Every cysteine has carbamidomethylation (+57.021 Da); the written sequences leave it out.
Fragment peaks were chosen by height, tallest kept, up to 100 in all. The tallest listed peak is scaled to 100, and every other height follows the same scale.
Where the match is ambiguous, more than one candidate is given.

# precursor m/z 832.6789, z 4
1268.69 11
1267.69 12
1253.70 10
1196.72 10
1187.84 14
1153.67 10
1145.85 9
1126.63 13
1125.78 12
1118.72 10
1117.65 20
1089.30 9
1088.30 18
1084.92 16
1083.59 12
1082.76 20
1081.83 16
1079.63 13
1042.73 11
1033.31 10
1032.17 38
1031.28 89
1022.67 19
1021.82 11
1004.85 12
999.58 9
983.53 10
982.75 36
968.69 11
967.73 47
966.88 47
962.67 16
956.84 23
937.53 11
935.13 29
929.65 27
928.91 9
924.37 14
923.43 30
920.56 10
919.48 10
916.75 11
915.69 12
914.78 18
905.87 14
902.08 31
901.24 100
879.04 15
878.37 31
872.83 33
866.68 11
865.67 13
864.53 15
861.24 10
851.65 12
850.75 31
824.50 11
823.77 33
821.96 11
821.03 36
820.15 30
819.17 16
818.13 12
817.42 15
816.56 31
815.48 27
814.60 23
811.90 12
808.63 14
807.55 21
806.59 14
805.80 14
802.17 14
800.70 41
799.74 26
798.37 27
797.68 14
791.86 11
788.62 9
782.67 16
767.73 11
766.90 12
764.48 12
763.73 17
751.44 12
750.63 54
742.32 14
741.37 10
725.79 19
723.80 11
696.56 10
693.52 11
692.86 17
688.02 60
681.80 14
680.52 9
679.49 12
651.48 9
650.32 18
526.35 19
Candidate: LANQVGLQLTDNPYTTVDPQDIANKWADVK, 0.99
Theoretical neutral mass: 3326.6783 Da; Mass error: +2.5 ppm; Protein match: Alpha-actinin, sarcomeric (CGI_10003110, K1RH58); Location: 567-596; Organism: Magallana gigas; Order taken from the database: L1-V5, G6-L7, T16-V17, D18-K30
Labelled peaks:
750.63 y13++
850.75 y15++
901.24 y16++
982.75 y17++
1031.28 y18++
688.02 y18+++
1088.30 y19++
1145.85 y20++
878.37 y23+++
526.35 b5
824.50 b8
937.53 b9
1153.67 b11
1267.69 b12
1268.69 b12 iso1

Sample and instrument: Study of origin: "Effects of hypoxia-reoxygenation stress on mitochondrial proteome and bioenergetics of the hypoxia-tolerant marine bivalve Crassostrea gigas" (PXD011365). Taxonomy: Magallana gigas. Sample conditions: material: gill mitochondria; extract: phosphoprotein-enriched mitochondrial proteins. Peptides were produced with trypsin as the protease. Fragments were measured at unit resolution, so match them within 0.5 m/z.